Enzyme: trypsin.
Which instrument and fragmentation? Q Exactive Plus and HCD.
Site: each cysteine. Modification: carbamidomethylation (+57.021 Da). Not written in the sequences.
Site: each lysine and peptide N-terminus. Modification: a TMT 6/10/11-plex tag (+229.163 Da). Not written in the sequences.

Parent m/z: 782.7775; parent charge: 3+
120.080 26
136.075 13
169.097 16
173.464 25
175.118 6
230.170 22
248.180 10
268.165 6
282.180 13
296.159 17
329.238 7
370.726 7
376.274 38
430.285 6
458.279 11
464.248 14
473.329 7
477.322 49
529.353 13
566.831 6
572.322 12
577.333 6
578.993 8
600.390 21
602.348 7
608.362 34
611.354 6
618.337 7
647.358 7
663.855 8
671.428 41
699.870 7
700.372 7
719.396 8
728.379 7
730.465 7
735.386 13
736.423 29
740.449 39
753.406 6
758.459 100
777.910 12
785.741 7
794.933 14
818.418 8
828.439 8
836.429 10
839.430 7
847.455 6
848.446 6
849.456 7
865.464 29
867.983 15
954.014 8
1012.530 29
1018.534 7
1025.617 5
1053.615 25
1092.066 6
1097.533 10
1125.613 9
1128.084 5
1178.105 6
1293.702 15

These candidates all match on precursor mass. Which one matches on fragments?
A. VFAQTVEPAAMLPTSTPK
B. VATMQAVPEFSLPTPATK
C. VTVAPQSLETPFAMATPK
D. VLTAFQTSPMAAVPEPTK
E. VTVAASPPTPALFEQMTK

Select E (VTVAASPPTPALFEQMTK).

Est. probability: 99%
Peak assignments:
- 758.46: b6
- 477.32: y2
- 671.43: b5
- 740.45: b6-H2O
- 376.27: y1
- 608.36: y3
- 865.46: y5
- 1012.53: y6
- 736.42: y4
- 120.08: immonium F
- 1053.62: b9
- 230.17: tag ion
- 600.39: b4
- 296.16: PPT internal
- 169.10: PA internal
- 1293.70: y9
- 464.25: PPTPA internal
- 794.93: y12++
- 529.35: b3
- 282.18: PAL internal
- 1125.61: y7
- 719.40: y4-NH3
- 730.47: a6
- 647.36: y9++
- 329.24: b1
- 577.33: PPTPAL internal
- 847.46: y5-H2O
- 430.29: b2
- 1025.62: a9